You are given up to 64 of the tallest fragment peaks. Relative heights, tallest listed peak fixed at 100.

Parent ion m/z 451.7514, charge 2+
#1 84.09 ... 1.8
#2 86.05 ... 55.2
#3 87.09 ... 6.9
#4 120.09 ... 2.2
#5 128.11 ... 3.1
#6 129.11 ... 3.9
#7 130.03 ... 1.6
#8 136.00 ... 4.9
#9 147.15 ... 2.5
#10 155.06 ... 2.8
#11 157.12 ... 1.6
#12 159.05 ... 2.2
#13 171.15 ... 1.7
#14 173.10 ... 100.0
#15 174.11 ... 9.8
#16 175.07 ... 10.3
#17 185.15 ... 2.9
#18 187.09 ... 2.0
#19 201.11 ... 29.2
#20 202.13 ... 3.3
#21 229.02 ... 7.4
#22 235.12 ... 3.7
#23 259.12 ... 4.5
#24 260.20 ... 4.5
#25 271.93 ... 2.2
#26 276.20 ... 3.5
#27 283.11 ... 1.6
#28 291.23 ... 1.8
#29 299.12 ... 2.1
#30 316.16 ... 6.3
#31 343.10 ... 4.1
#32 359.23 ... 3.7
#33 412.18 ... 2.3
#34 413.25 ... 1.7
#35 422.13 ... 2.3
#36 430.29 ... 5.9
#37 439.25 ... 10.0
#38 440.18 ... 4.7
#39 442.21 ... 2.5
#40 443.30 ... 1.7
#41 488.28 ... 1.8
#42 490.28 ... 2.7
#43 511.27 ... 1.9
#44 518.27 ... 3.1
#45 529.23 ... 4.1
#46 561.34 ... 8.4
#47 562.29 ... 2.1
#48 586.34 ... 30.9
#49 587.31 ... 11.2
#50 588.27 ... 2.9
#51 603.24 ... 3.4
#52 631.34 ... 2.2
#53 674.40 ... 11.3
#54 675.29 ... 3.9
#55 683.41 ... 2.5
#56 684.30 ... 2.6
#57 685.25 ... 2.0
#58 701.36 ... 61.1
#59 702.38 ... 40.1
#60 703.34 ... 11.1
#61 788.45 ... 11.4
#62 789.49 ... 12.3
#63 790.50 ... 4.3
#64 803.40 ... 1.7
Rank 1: SIDPTLTR
Confidence: tentative, 50%
Close rivals: SLDPTITR (tentative, 50%)
Precursor neutral mass: 901.488 Da
Ion assignments, taking the likeliest candidate: 86.05 is L/I immonium | 157.12 is y1-18 | 173.10 is a2 | 175.07 is y1 | 201.11 is b2 | 259.12 is y2-17 | 276.20 is y2 | 316.16 is b3 | 490.28 is y4 | 587.31 is y5 | 588.27 is y5 iso1 | 684.30 is y6-18 | 702.38 is y6 | 703.34 is y6 iso1

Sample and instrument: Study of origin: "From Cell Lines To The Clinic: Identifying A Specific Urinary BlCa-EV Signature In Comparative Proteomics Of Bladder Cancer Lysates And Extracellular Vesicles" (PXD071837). The material is from Homo sapiens. The proteins underwent trypsin digestion. The spectra come from Orbitrap Eclipse, and fragmentation was by HCD. Fragment masses are of low resolution, good to about 0.5 m/z.